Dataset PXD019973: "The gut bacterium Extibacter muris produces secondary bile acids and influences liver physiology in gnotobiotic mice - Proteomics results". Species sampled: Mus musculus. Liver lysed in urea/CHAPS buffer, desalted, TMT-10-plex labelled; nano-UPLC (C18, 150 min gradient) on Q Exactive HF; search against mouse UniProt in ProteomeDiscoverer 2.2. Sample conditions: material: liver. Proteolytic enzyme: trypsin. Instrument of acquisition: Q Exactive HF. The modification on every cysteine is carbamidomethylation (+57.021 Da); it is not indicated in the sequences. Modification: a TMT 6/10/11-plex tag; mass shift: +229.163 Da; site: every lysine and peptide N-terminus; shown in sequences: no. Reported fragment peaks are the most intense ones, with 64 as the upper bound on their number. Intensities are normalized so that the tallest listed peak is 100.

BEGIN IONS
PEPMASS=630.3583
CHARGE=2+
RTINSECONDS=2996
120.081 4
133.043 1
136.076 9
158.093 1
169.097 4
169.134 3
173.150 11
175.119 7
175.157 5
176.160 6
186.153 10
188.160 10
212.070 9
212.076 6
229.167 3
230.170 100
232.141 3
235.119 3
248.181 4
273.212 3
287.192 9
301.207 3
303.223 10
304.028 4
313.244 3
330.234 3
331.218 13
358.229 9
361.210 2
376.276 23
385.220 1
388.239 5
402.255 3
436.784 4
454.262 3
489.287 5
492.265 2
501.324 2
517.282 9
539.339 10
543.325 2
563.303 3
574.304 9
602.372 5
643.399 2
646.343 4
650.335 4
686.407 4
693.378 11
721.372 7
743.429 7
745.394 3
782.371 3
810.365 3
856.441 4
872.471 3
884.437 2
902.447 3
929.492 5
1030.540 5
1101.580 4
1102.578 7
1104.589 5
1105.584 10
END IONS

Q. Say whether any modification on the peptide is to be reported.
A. No reportable modification.

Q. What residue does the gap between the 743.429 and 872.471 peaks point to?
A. Difference 129.042, in line with glutamate (E) (residue mass 129.043).

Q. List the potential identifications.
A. TGEGFYK
ID confidence: high

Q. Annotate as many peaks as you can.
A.
imm(F) 120.081
imm(Y) 136.076
intact tag 230.170
a(1) 303.223
b(1) 331.218
y(1) 376.276
b(2) 388.239
a(3) 489.287
b(3) 517.282
y(2) 539.339
b(4) 574.304
y(3) 686.407
a(5) 693.378
b(5) 721.372
y(4) 743.429
a(6) 856.441
y(5) 872.471
b(6) 884.437
y(6) 929.492

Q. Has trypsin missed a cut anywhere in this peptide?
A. None.

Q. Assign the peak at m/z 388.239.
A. m/z 388.239 is due to b(2), that is, the first 2 residues (TG), charge 1+.